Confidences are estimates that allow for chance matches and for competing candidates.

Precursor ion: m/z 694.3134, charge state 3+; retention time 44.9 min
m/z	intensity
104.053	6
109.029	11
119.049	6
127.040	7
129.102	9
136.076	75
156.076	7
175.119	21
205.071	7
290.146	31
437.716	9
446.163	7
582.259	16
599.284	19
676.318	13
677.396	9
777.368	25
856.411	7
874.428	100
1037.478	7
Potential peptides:
- QQLNDMADQYPTGTLDDR, good, 90%
Modified residues: none
Monoisotopic mass: 2079.9167 Da
Error: +0.8 ppm
Bonds covered: 7 of 17
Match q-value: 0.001
Measured neutral mass: 2079.918 Da
Residues the ladder does not order: Q1-D5, M6-Q9, G13-D16
Annotation: y8+ = 874.428, Imm-Y = 136.076, y2+ = 290.146, y7+ = 777.368, y1+ = 175.119, b5+ = 599.284, b5-NH3+ = 582.259, y6+ = 676.318, y8++ = 437.716, y9+ = 1037.478, y8-H2O+ = 856.411, Imm-M = 104.053

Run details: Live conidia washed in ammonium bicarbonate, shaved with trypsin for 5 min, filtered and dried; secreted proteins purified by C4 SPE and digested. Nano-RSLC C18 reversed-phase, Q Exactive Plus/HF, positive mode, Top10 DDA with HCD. Enzymatic digestion was performed using trypsin.